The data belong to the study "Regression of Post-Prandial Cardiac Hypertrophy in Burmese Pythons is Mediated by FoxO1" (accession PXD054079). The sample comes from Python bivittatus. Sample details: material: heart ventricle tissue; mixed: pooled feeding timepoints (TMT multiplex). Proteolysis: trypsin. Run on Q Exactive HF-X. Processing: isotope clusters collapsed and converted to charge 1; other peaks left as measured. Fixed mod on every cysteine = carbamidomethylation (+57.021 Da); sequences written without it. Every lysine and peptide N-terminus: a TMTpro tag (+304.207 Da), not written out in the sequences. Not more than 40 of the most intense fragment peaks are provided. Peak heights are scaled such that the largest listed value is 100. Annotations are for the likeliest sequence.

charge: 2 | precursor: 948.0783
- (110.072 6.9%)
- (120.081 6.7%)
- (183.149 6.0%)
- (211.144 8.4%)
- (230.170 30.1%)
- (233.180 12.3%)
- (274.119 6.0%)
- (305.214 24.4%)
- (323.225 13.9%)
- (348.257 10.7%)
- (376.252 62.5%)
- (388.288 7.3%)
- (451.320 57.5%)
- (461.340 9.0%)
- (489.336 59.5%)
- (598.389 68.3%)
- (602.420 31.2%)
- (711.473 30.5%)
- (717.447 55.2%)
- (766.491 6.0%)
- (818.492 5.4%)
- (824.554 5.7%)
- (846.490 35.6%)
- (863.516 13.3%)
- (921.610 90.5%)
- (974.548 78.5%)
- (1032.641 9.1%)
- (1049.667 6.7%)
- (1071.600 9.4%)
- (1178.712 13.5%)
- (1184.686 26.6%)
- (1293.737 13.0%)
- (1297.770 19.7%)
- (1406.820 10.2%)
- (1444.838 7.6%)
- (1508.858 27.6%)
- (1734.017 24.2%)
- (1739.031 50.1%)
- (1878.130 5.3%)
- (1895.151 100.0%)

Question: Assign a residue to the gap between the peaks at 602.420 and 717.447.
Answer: The two peaks differ by 115.027; this matches aspartate (D), residue mass 115.027.

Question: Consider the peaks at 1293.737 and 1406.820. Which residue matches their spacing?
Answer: With a residue mass of 113.084, leucine or isoleucine (L/I) matches the gap of 113.083.

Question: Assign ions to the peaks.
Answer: 1895.151 -> precursor, 921.610 -> y5, 974.548 -> b6, 598.389 -> y2, 376.252 -> b1, 489.336 -> b2, 451.320 -> y1, 717.447 -> b4, 846.490 -> b5, 602.420 -> b3, 711.473 -> y3, 1184.686 -> b8, 305.214 -> whole tag, 1297.770 -> b9, 1178.712 -> y7, 1293.737 -> y8, 348.257 -> a1, 1406.820 -> y9, 1071.600 -> b7, 1032.641 -> y6-NH3, 461.340 -> a2, 211.144 -> int. PL, 1444.838 -> b10, 1049.667 -> y6, 120.081 -> immonium F, 183.149 -> int. PL-CO, 824.554 -> y4, 818.492 -> a5

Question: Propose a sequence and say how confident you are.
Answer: AIIDEQPLIFK (0.99)